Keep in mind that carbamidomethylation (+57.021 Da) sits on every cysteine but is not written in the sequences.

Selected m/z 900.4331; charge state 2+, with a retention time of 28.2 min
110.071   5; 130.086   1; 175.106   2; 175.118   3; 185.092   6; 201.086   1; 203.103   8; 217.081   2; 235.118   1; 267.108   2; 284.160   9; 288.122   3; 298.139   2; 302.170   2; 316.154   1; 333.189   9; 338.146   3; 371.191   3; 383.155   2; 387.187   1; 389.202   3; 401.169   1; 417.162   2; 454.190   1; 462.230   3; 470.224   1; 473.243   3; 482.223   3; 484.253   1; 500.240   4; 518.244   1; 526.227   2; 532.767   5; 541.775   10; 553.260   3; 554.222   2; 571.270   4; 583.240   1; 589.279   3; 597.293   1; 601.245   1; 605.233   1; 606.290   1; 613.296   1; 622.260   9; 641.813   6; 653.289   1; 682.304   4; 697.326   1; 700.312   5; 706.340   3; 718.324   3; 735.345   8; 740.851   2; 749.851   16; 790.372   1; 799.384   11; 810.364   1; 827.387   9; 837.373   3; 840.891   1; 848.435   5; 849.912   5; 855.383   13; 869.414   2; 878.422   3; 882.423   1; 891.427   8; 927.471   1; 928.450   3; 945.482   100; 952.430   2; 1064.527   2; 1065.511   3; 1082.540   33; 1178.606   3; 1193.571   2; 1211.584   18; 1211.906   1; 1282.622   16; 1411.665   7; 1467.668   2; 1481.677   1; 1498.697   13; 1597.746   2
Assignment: TTVSEAEHPLLCEGTR
Conf.: 0.99
PTMs: only the fixed ones; Formula: C74H122N22O28S; Error: -0.2 ppm; Backbone bonds with an ion: 14 of 15; Measured neutral mass: 1798.852 Da
Ions assigned: 110.071: immonium H, 175.106: a2, 175.118: y1, 185.092: b2-H2O, 201.086: internal EA, 203.103: b2, 217.081: internal SE, 235.118: internal HP, 267.108: internal EH, 284.160: b3-H2O, 302.170: b3, 333.189: y3, 338.146: internal AEH, 371.191: b4-H2O, 387.187: internal VSEA, 389.202: b4, 417.162: internal SEAE, 462.230: y4, 473.243: y8 2+, 500.240: b5-H2O, 518.244: b5, 532.767: y9-H2O 2+, 541.775: y9 2+, 571.270: b6-H2O, 589.279: b6, 597.293: y10-H2O 2+, 605.233: y5-NH3, 606.290: y10 2+, 613.296: internal PLLCE, 622.260: y5, 641.813: y11 2+, 697.326: y12-H2O 2+, 700.312: b7-H2O, 706.340: y12 2+, 718.324: b7, 735.345: y6, 740.851: y13-H2O 2+, 749.851: y13 2+, 790.372: y14-H2O 2+, 799.384: y14 2+, 827.387: a8, 837.373: b8-H2O, 848.435: y7, 849.912: y15 2+, 855.383: b8, 891.427: precursor-H2O 2+, 927.471: y8-H2O, 928.450: y8-NH3, 945.482: y8, 952.430: b9, 1064.527: y9-H2O, 1065.511: b10, 1082.540: y9, 1178.606: b11, 1193.571: y10-H2O, 1211.584: y10, 1282.622: y11, 1411.665: y12, 1467.668: b13, 1481.677: y13-NH3, 1498.697: y13, 1597.746: y14

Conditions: Recorded for this sample: run type: standard. Fragment ions were generated by HCD. Sample: chemically synthesised peptides.